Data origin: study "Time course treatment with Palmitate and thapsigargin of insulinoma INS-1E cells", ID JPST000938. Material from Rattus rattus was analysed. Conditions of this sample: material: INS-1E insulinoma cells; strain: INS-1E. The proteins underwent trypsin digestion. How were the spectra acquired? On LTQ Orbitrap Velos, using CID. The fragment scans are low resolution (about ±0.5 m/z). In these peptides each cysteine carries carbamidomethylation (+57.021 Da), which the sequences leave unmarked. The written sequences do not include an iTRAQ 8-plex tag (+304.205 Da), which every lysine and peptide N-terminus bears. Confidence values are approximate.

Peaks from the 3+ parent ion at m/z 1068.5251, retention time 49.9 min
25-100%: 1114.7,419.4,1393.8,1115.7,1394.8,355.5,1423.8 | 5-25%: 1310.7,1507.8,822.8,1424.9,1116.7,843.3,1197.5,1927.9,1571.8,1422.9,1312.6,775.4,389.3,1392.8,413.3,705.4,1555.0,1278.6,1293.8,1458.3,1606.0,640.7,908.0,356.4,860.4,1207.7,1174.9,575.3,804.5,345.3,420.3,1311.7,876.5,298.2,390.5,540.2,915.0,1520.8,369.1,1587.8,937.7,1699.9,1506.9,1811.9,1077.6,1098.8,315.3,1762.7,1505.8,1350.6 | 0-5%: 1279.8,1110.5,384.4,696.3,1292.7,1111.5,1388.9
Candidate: DTEM[Oxidation]GQQSLLFQIDYPEIAEGVM[Oxidation]PR
Posterior probability: 99%
Competing matches: none
Molecular formula: C132[13C]7H219N34[15N]O47S2; Calculated mass: 3202.5469 Da; Intensity explained: 40%; Bonds covered: 10 of 24; Order not fixed by the main ion series: D1-Q7, F11-Q12, D14-Y15, P16-I18, A19-E20, G21-V22, M23-R25
Matched peaks: 419.4: y3+; 575.3: y5+; 775.4: y7+; 1110.5: b7+; 1111.5: b7+ M+1; 1114.7: y10+; 1115.7: y10+ M+1; 1197.5: b8+; 1292.7: b9-H2O+; 1310.7: b9+; 1311.7: b9+ M+1; 1392.8: y12+ or y24++; 1423.8: b10+; 1424.9: b10+ M+1; 1505.8: y13+; 1811.9: b13+